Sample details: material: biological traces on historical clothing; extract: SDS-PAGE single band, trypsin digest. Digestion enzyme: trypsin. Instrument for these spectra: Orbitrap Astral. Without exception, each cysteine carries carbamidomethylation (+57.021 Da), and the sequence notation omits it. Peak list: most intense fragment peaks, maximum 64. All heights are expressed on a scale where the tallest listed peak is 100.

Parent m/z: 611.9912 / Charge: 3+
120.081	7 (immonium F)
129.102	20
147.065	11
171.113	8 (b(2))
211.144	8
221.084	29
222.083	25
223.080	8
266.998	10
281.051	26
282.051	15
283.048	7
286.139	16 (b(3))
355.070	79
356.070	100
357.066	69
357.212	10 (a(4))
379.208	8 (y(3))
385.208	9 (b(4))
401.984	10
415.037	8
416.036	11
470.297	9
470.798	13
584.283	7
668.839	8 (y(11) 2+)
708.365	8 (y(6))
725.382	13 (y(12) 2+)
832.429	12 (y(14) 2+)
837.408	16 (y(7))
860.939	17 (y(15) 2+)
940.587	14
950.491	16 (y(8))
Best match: IGDVIEEKIESIEFGR (0.99)
Modifications: none; Elemental formula: C81H132N20O28; Calculated monoisotopic mass: 1832.9520 Da; Precursor error: -0.1 ppm; Observed mass: 1832.952 Da